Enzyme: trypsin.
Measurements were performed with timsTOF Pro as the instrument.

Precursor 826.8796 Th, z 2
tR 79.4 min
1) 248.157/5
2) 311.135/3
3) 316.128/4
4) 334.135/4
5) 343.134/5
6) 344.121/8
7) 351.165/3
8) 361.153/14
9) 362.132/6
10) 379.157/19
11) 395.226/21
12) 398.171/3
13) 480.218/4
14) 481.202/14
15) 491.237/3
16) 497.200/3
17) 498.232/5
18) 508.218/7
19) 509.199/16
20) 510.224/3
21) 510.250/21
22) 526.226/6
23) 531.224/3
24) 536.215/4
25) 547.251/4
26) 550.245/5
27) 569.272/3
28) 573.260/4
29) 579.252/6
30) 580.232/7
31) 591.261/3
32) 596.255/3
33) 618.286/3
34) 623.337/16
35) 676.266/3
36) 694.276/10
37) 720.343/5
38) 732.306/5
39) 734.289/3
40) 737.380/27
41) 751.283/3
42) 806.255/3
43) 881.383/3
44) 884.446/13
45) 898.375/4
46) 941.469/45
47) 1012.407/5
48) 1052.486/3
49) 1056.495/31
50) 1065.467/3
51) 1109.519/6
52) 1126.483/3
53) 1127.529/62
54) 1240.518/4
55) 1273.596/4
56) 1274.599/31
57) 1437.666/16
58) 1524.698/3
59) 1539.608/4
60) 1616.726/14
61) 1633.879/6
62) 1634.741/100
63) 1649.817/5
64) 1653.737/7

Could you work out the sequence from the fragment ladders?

The neutral mass calculated from the precursor m/z 826.8796 and charge 2+ is 1651.745 Da.

y-ion series, C-terminus onward, starting at 19.018 (water plus a proton):
y2 248.157: +229.139 = a gap, perhaps K + T
y3 395.226: +147.069 = F
y4 510.250: +115.024 = D
y5 623.337: +113.087 = L/I
y6 737.380: +114.043 = N
y7 884.446: +147.066 = F
y8 941.469: +57.023 = G
y9 1056.495: +115.026 = D
y10 1127.529: +71.034 = A
y11 1274.599: +147.070 = F
y12 1437.666: +163.067 = Y
y13 1524.698: +87.032 = S
Spacing between the final y ion and MH+: 128.05 = Q

From the N-terminus, the b series, with one proton (1.007) as its origin:
b? 379.157: +378.150 = a stretch that the mass alone does not identify
b? 526.226: +147.069 = F

That gives QSYFADGFNLDF<229.139>; these steps do not settle the rest. Any L could be I.

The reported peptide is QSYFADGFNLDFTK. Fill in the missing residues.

TK accounts for the 229.139 gap (calc. 229.143).
Its calculated mass is 1651.752 Da, and the precursor gives 1651.745.

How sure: almost certain, 99%
Identified fragments:
- y2 +TK, 248.157
- y3 +F, 395.226
- y4 +D, 510.250
- y5 +L, 623.337
- y6 +N, 737.380
- y7 +F, 884.446
- y8 +G, 941.469
- y9 +D, 1056.495
- y10 +A, 1127.529
- y11 +F, 1274.599
- y12 +Y, 1437.666
- y13 +S, 1524.698
- b3 +QSY, 379.157
- b4 +F, 526.226
- y10-H2O, 1109.519
- b3-H2O, 361.153
- b3-NH3, 362.132
- b4-H2O, 508.218
- b4-NH3, 509.199
- b5-H2O, 579.252
- b5-NH3, 580.232
- b6-H2O, 694.276
- b8-H2O, 898.375
- b9-H2O, 1012.407
- b10-NH3, 1126.483
- b11-H2O, 1240.518
- a3, 351.165
- a4, 498.232
- internal YF, 311.135
- internal FAD, 334.135
- internal SYF, 398.171
- internal YFAD, 497.200